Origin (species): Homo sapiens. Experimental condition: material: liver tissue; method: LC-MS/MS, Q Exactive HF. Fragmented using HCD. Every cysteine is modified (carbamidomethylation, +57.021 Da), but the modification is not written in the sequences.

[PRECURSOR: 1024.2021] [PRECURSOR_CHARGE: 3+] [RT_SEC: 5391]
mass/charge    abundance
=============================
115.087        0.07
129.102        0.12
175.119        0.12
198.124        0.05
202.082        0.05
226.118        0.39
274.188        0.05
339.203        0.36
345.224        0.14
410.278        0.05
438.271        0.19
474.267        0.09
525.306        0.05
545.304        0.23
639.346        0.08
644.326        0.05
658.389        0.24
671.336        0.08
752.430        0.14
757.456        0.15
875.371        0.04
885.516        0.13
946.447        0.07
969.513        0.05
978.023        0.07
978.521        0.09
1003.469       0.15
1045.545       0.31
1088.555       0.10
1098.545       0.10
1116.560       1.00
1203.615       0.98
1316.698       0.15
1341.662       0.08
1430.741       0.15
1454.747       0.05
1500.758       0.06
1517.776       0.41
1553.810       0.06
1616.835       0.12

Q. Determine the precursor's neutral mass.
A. The value is 3069.584 Da, the product of (m/z − 1.00728) and 3.

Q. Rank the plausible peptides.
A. LKEGTDSSQGIPQLVSNISACQVIAEAVR
Confidence in the match: 0.99

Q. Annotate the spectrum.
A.
  1116.560 b(11)
  1203.615 y(11)
  1517.776 y(14)
  226.118 int(PQ)
  339.203 int(IPQ)
  1045.545 y(9)
  658.389 y(6)
  545.304 y(5)
  438.271 int(PQLV)
  1003.469 b(10)
  1316.698 y(12)
  1430.741 y(13)
  757.456 y(7)
  345.224 y(3)
  885.516 y(8)
  175.119 y(1)
  1616.835 y(15)
  1098.545 b(11)-H2O
  1088.555 a(11)
  474.267 y(4)
  639.346 int(PQLVSN)
  1341.662 b(13)
  671.336 b(13)++
  946.447 b(9)
  1500.758 y(14)-NH3
  1553.810 b(15)
  202.082 int(SN)
  198.124 int(PQ-CO)
  1454.747 b(14)
  525.306 int(PQLVS)
  644.326 b(6)
  274.188 y(2)

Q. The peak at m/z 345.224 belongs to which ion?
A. m/z 345.224 is labelled y(3), which refers to the last 3 residues (AVR), charge 1+.